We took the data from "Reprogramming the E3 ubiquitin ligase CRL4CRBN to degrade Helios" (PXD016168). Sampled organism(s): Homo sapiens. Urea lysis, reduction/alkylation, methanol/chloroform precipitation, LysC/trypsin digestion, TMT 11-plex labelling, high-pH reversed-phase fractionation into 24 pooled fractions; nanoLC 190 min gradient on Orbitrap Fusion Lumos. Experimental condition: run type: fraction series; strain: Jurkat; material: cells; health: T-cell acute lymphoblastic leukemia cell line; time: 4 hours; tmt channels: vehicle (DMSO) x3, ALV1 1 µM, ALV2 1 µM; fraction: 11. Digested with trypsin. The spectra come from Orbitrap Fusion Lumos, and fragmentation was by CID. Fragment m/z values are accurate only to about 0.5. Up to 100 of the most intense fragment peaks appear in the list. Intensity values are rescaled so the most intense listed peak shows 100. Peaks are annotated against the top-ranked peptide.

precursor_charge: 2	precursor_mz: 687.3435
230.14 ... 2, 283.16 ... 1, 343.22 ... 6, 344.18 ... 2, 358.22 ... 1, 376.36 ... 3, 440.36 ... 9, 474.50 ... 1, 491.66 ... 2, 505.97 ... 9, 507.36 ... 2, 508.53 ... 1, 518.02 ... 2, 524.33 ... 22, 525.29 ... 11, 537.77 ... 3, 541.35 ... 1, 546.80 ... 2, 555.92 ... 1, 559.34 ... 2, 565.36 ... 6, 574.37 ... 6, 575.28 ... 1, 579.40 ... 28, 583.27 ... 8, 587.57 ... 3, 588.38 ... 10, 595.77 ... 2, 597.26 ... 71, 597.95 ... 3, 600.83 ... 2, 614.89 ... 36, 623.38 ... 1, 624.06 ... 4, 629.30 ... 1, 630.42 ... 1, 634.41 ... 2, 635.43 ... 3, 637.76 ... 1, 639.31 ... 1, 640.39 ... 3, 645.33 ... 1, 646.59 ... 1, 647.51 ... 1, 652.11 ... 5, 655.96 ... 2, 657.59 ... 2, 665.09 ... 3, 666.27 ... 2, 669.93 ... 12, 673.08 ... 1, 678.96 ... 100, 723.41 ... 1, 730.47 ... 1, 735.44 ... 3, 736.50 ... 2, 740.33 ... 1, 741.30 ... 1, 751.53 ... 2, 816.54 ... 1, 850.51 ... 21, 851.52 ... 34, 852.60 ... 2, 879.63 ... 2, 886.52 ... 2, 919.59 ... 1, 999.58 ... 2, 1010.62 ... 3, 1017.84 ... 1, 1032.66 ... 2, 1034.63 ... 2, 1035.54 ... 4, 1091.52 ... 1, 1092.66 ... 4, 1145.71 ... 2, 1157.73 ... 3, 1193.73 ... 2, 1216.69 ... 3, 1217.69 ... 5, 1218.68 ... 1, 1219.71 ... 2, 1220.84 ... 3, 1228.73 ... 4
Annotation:
- 524.33: y5
- 343.22: b1
- 735.44: b4
- 850.51: b5
- 1034.63: b7
Assignment: [+229.1629]-LYQTDPSGTY 0.99
Modified residues: a TMT 6/10/11-plex tag on the N-terminus; Chemical formula: C59[13C]4H93N12[15N]O21; Calculated mass: 1372.6714 Da; Precursor mass error: +0.8 ppm; Explained intensity: 10%; Precursor neutral mass: 1372.672 Da; Termini: one end was not made by the enzyme; Order not fixed by the main ion series: Y2-T4, P6-S7, G8-Y10